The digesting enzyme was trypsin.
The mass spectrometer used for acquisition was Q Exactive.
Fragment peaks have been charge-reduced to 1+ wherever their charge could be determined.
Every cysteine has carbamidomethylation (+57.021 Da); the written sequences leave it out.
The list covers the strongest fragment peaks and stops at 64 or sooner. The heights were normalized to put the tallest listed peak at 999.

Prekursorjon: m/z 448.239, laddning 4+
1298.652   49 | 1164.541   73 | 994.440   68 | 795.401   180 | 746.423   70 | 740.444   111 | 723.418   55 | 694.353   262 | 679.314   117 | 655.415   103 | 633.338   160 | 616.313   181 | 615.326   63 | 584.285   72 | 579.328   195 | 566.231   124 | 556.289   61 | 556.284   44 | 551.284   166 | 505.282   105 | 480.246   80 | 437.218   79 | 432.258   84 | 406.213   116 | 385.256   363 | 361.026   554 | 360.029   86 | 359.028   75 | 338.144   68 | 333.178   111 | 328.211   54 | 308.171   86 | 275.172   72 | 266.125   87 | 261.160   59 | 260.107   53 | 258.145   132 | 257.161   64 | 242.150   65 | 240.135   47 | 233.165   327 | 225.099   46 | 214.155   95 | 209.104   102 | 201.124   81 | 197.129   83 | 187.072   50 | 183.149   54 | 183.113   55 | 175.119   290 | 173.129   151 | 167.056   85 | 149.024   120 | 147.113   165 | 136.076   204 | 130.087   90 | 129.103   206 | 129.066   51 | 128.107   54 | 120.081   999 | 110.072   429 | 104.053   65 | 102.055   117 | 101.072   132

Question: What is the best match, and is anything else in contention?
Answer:
#1 VAHEFIESHNLQPIR (99%)

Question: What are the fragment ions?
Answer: 101.072 (immonium Q) | 102.055 (immonium E) | 110.072 (immonium H) | 120.081 (immonium F) | 175.119 (y1) | 257.161 (y4++) | 308.171 (b3) | 338.144 (internal AHE) | 385.256 (y3) | 437.218 (b4) | 556.289 (a5) | 584.285 (b5) | 723.418 (y6-NH3) | 740.444 (y6) | 1164.541 (b10)

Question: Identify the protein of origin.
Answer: Adenylate kinase (Tb11.02.0990, Q386G1), residues 436 to 450.

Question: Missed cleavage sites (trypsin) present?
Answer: No, none.